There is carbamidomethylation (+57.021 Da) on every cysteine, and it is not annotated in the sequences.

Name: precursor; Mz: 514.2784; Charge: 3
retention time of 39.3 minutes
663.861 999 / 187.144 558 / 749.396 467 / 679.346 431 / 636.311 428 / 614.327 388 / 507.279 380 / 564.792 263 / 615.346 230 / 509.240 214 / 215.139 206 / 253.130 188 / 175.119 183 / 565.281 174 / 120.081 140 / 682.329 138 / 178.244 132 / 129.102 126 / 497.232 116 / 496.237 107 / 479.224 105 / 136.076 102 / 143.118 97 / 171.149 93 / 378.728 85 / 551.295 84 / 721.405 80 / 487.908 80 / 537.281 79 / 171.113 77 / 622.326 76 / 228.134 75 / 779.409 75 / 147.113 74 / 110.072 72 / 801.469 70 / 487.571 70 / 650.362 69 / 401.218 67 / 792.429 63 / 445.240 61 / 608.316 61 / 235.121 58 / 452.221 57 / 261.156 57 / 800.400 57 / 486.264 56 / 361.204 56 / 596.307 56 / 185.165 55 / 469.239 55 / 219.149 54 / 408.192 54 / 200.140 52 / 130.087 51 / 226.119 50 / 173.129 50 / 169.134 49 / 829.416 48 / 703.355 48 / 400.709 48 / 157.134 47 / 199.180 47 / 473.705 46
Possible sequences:
1) AVEHGAALIGLTM[Oxidation]NK: near certain
Monoisotopic mass: 1539.8079 Da
Bonds covered: 9 of 14
Observed mass: 1539.813 Da
Interpreted peaks:
y1 +K: 147.113
y2 +N: 261.156
y3 +M[Oxidation]: 408.192
y4 +T: 509.240
y5 +L: 622.326
y6 +G: 679.346
y7 +I: 792.429
b2 +AV: 171.113
b7: 636.311
b8 +L: 749.396
y1-H2O: 129.102
y1-NH3: 130.087
y4-CH4SO: 445.240
y6-CH4SO: 615.346
a2: 143.118
a7: 608.316
a8: 721.405
imm. H: 110.072

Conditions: Sample organism: Moorella thermoacetica ATCC 39073. The sample: strain: ATCC 39073. Cleaved with trypsin. The fragmentation method was HCD, and the measurements were made on Orbitrap Fusion Lumos.